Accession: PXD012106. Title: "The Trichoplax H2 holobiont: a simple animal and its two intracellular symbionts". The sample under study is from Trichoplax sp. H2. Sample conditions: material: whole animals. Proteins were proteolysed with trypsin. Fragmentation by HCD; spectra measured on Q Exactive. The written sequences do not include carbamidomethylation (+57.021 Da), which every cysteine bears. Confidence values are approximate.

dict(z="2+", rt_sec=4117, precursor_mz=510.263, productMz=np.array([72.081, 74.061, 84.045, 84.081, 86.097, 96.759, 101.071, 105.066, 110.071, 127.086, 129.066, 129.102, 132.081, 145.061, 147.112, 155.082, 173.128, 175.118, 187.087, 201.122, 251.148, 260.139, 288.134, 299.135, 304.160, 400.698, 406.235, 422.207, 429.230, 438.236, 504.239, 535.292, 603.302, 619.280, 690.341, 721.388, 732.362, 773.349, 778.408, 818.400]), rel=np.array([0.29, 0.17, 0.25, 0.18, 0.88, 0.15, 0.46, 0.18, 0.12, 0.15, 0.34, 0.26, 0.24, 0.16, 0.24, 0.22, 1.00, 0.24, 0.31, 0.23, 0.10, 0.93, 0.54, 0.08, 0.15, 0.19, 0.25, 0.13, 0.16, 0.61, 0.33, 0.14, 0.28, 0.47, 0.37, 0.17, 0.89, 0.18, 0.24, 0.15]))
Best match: SGPGSVLM(ox)QK [0.99]
PTMs: oxidation on M8
Calculated monoisotopic mass: 1018.5117 Da
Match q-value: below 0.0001
Protein: Transketolase (TRIADDRAFT_37809, B3S0U4)
Measured neutral mass: 1018.511 Da
Residues the ladder does not order: S1-G2, S5-V6, M8-Q9
What each peak is:
* 72.08 = imm V
* 84.05 = imm Q-17
* 84.08 = imm K-17
* 86.10 = imm L/I
* 101.07 = imm Q
* 129.10 = y1-18
* 145.06 = b2
* 147.11 = y1
* 299.14 = b4
* 406.24 = y8-64^2+
* 422.21 = y3
* 429.23 = y8-18^2+
* 438.24 = y8^2+
* 535.29 = y4
* 721.39 = y6
* 778.41 = y7